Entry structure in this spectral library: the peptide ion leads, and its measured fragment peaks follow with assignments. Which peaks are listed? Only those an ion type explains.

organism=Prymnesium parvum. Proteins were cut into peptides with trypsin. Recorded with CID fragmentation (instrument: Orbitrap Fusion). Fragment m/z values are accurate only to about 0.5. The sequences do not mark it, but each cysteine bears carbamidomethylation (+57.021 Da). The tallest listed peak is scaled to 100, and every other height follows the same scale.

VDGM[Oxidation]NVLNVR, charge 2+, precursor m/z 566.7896
175.10 / 16 <y1>
272.20 / 15 <b3>
274.24 / 20 <y2>
388.30 / 44 <y3>
460.20 / 39 <y8^2>
501.34 / 77 <y4>
502.25 / 28 <y4 isotope>
517.25 / 27 <y9^2>
533.27 / 11 <b5>
557.80 / 100 <precursor-H2O^2>
600.36 / 41 <y5>
614.28 / 31 <b6-H2O>
632.23 / 24 <b6>
714.45 / 13 <y6>
Confidence: firm

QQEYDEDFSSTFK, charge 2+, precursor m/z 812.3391
239.98 / 5 <b2-NH3>
294.20 / 3 <y2>
369.16 / 16 <b3-NH3>
482.27 / 6 <y4>
532.13 / 7 <b4-NH3>
569.27 / 15 <y5>
647.28 / 9 <b5-NH3>
716.43 / 12 <y6>
748.31 / 42 <y12^2>
776.41 / 10 <b6-NH3>
803.31 / 100 <precursor-H2O^2>
831.37 / 21 <y7>
891.27 / 6 <b7-NH3>
960.45 / 15 <y8>
1038.32 / 5 <b8-NH3>
1057.37 / 4 <y9-H2O>
1075.50 / 25 <y9>
1125.45 / 2 <b9-NH3>
1238.62 / 15 <y10>
1367.59 / 9 <y11>
Confidence: firm

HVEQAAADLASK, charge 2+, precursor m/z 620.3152
234.10 / 9 <y2>
237.16 / 17 <b2>
418.27 / 13 <y4>
537.26 / 14 <a5>
611.27 / 100 <precursor-H2O^2>
636.19 / 11 <b6>
675.40 / 11 <y7>
805.33 / 9 <b8-NH3>
935.45 / 12 <b9>
1003.50 / 51 <y10>
1093.44 / 9 <b11>
1102.45 / 18 <y11>
Confidence: firm

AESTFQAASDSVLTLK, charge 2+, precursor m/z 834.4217
361.28 / 35 <y3>
474.32 / 34 <y4>
660.46 / 31 <y6>
664.35 / 26 <b6>
717.29 / 15 <b7-H2O>
734.40 / 33 <y14^2>
735.33 / 53 <b7>
775.37 / 23 <y7>
825.45 / 70 <precursor-H2O^2>
862.49 / 94 <y8>
933.51 / 90 <y9>
990.44 / 45 <b10-H2O>
1004.57 / 100 <y10>
1132.61 / 48 <y11>
1279.75 / 28 <y12>
Confidence: firm

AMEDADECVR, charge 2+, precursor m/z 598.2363
175.11 / 34 <y1 or a2>
203.08 / 53 <b2>
274.23 / 17 <y2>
332.18 / 18 <b3>
416.23 / 28 <y3-H2O>
434.18 / 47 <y3>
435.18 / 7 <y3 isotope>
447.17 / 20 <b4>
497.26 / 43 <y8^2>
500.14 / 8 <b5-H2O>
518.20 / 44 <b5>
563.24 / 64 <y4>
564.26 / 15 <y4 isotope>
589.25 / 86 <precursor-H2O^2>
615.29 / 7 <b6-H2O>
633.28 / 39 <b6>
634.28 / 8 <b6 isotope>
678.31 / 92 <y5>
679.33 / 32 <y5 isotope>
744.38 / 6 <b7-H2O>
749.33 / 41 <y6>
750.47 / 12 <y6 isotope>
762.24 / 13 <b7>
864.37 / 100 <y7>
922.30 / 12 <b8>
975.34 / 7 <y8-H2O>
993.48 / 94 <y8>
1003.31 / 8 <b9-H2O>
1021.39 / 25 <b9>
1022.39 / 12 <b9 isotope>
Confidence: firm

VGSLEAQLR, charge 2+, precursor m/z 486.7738
175.16 / 17 <y1>
226.15 / 7 <b3-H2O>
244.20 / 17 <b3 or y4^2>
271.21 / 7 <y2-NH3>
288.19 / 19 <y2>
329.20 / 13 <a4>
339.22 / 16 <b4-H2O>
357.16 / 12 <b4>
408.73 / 19 <y7^2>
416.23 / 22 <y3>
417.34 / 5 <y3 isotope>
468.20 / 12 <b5-H2O>
477.75 / 100 <precursor-H2O^2>
557.25 / 6 <b6>
616.36 / 53 <y5>
617.40 / 23 <y5 isotope>
685.49 / 7 <b7>
729.44 / 19 <y6>
798.50 / 8 <b8>
816.43 / 15 <y7>
817.42 / 8 <y7 isotope>
873.47 / 16 <y8>
874.66 / 7 <y8 isotope>
Confidence: firm